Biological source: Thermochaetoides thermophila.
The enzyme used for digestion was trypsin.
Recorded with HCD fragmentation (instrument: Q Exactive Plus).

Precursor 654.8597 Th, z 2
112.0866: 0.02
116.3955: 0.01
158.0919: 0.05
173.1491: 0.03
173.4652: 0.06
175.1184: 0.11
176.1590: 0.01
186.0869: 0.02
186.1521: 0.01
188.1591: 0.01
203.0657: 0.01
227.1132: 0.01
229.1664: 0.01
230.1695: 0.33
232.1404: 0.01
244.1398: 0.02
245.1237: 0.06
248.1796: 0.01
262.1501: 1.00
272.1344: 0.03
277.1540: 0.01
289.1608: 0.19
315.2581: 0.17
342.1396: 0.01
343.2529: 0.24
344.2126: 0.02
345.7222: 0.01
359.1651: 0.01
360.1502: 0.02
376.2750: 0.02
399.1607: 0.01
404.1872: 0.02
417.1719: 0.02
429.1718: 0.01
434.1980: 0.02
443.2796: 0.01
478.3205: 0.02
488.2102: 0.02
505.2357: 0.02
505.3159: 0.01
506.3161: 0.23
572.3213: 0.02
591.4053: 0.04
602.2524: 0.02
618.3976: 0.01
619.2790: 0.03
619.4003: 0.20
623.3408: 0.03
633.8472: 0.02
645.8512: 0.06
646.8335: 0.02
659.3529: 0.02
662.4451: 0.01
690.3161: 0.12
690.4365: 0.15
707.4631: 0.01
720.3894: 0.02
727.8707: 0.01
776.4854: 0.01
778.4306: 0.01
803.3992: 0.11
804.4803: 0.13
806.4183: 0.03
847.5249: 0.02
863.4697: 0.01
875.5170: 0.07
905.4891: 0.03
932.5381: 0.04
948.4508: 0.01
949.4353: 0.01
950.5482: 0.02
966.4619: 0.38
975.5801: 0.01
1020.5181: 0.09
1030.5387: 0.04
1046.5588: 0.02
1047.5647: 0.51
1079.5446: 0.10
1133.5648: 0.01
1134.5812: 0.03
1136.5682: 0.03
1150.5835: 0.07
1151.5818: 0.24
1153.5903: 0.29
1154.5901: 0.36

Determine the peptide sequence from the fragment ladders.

Precursor m/z 654.8597, charge 2+, neutral mass 1307.705 Da.

y ladder (C-terminus first), start = water + proton (19.018):
y1 175.1184: +156.1006 = R
y2 262.1501: +87.0317 = S
y4 434.1980: +172.0479 = tentatively D + G, order unknown
y5 505.2357: +71.0377 = A
y6 619.2790: +114.0433 = N
y7 690.3161: +71.0371 = A
y8 803.3992: +113.0831 = L/I
y9 966.4619: +163.0627 = Y
Going from the last y ion to the whole peptide (MH+): 342.25 = L/I with the terminal +229.16

b ladder as read from the N-terminus, with a proton (1.007) as the base:
b1 343.2529: +342.2456 = L/I with the terminal +229.16
b2 506.3161: +163.0632 = Y
b3 619.4003: +113.0842 = L/I
b4 690.4365: +71.0362 = A
b5 804.4803: +114.0438 = N
b6 875.5170: +71.0367 = A
b7 932.5381: +57.0211 = G
b8 1047.5647: +115.0266 = D
From the end of the b ladder to the whole peptide (MH+, less water): 243.14 = tentatively R + S, order unknown

Peptide: (tmt)-IYIANAGDSR | calculated mass: 1307.704 Da. The steps do not tell L from I, so the letters chosen there are not shown by the ladders.

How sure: confident, 99%
Fragment ions:
112.0866	imm(R-17)
158.0919	y1-17
175.1184	y1
186.0869	internal-AN
203.0657	internal-DS
230.1695	cleaved tag
244.1398	y2-18
245.1237	y2-17
262.1501	y2
277.1540	internal-YI
315.2581	a1
343.2529	b1
359.1651	y3-18
360.1502	y3-17
417.1719	y4-17
434.1980	y4
478.3205	a2
488.2102	y5-17
505.2357	y5
506.3161	b2
591.4053	a3
602.2524	y6-17
619.2790	y6
619.4003	b3
645.8512	prec-18^2
662.4451	a4
690.3161	y7
690.4365	b4
776.4854	a5
803.3992	y8
804.4803	b5
847.5249	a6
875.5170	b6
932.5381	b7
948.4508	y9-18
949.4353	y9-17
966.4619	y9
1030.5387	b8-17
1047.5647	b8